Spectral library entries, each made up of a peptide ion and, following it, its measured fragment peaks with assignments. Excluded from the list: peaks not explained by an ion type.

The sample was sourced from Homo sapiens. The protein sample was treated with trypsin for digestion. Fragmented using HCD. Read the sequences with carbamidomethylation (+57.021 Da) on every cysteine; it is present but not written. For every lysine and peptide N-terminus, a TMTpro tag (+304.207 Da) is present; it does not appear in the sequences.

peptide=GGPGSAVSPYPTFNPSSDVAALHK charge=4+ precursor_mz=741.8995
110.0712/0.11 immonium H
120.0806/0.11 immonium F
136.0754/0.26 immonium Y
157.0968/0.11 int(SP-CO)
167.0812/0.04 int(SP-H2O)
171.1125/0.17 int(AV)
181.0968/0.13 int(PT-H2O)
185.0918/0.14 int(SP)
187.1073/0.08 int(VS)
199.1074/0.18 int(PT)
212.1027/0.03 int(NP)
221.1283/0.04 int(TF-CO)
233.1280/0.39 int(PY-CO)
240.1339/0.05 int(SAV-H2O)
249.1232/0.03 int(TF)
258.1443/0.04 int(SAV)
261.1230/0.13 int(PY)
262.1187/0.04 int(FN)
294.6940/0.12 y2(2+)
305.2153/0.06 cleaved tag
328.1652/0.12 int(PTF-H2O)
346.1758/0.06 int(PTF)
348.1552/0.05 int(SPY)
351.2362/0.03 y3(2+)
362.2371/0.07 b1
363.1660/0.03 int(TFN)
387.1504/0.13 int(PSSD)
419.2591/0.22 b2
422.2729/0.04 y5(2+)
451.3218/0.42 y1
460.2185/0.21 int(PTFN)
471.8078/0.05 y6(2+)
486.2186/0.05 int(PSSDV)
557.2577/0.05 int(PSSDVA)
572.8359/0.04 y8(2+)
573.3337/0.19 b4
588.3807/0.63 y2
596.6586/0.07 y14(3+)
616.3530/0.04 y9(2+)
632.3706/0.07 a5
642.3549/0.36 b5-H2O
655.8732/0.05 y10-H2O(2+)
660.3655/0.46 b5
664.8784/0.50 y10(2+)
701.4647/0.24 y3
703.4064/0.13 a6
713.3908/0.17 b6-H2O
721.8998/0.14 y11(2+)
731.4019/1.00 b6
772.5015/0.24 y4
795.4338/0.11 y12(2+)
802.4755/0.08 a7
830.4703/0.41 b7
843.5384/0.25 y5
845.9576/0.07 y13(2+)
885.4815/0.04 y14-H2O(2+)
885.9743/0.05 y14-NH3(2+)
889.5086/0.07 a8
894.4840/0.29 y14(2+)
899.4929/0.22 b8-H2O
917.5032/0.37 b8
942.6071/0.11 y6
976.0157/0.05 y15(2+)
1024.5443/0.03 y16(2+)
1057.6331/0.07 y7
1144.6658/0.07 y8
1149.6213/0.04 a10
1177.6189/0.06 b10
1231.6985/0.07 y9
1328.7510/0.33 y10
1442.7922/0.07 y11
Certainty: firm, 99%

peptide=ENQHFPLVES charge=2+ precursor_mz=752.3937
110.0714/1.00 immonium H
120.0808/0.22 immonium F
217.0814/0.07 y2-H2O
305.2159/0.11 cleaved tag
310.2124/0.13 int(PLV)
334.1606/0.04 y3
358.2113/0.05 int(FPL)
434.2568/0.12 b1
439.2553/0.07 int(PLVE)
480.7465/0.18 b5(2+)
529.2742/0.05 b6(2+)
544.2977/0.07 y5
548.2994/0.12 b2
585.8163/0.03 b7(2+)
648.3629/0.11 a3
676.3585/0.73 b3
785.4222/0.15 a4
813.4177/0.32 b4
932.4909/0.09 a5
960.4819/0.04 b5
Certainty: good, 95%

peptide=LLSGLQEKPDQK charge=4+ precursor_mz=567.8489
305.2148/0.42 cleaved tag
390.3041/0.05 a1
396.2326/0.07 y4(2+)
418.2980/0.22 b1
451.3205/1.00 y1
531.3824/0.14 b2
579.3788/0.18 y2
618.4162/0.08 b3
657.4260/0.06 b4-H2O
675.4356/0.56 b4
690.4125/0.07 int(QEK)
694.4066/0.11 y3
739.4665/0.08 b8(2+)
788.5189/0.19 b5
791.4575/0.28 y4
Certainty: firm, 99%

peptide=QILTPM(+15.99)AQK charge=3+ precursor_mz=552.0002
187.1439/0.05 int(LT-CO)
191.0848/0.04 int(M(+15.99)A-CO)
200.1032/0.02 int(AQ)
215.1392/0.04 int(LT)
217.1007/0.04 int(PM(+15.99)-CO)
219.0793/0.04 int(M(+15.99)A)
245.0952/0.38 int(PM(+15.99))
281.6799/0.07 y2-NH3(2+)
305.2161/0.15 cleaved tag
316.1327/0.09 int(PM(+15.99)A)
367.2307/0.04 y4-CH4SO(2+)
399.2300/0.05 y4(2+)
405.2798/0.09 a1
415.7575/0.20 y5-CH4SO(2+)
433.2745/0.96 b1
444.1905/0.03 int(PM(+15.99)AQ)
447.7553/0.21 y5(2+)
451.3213/0.81 y1
518.3641/0.15 a2
529.3352/0.02 b2-NH3
546.3583/1.00 b2
561.3690/0.05 y2-H2O
562.3524/0.18 y2-NH3
579.3802/0.27 y2
631.4462/0.08 a3
633.3915/0.04 y3-NH3
650.4163/0.61 y3
659.4420/0.56 b3
732.4954/0.04 a4
733.4523/0.19 y4-CH4SO
742.4778/0.17 b4-H2O
760.4899/0.39 b4
797.4532/0.05 y4
830.5074/0.15 y5-CH4SO
894.5080/0.06 y5
Certainty: firm, 99%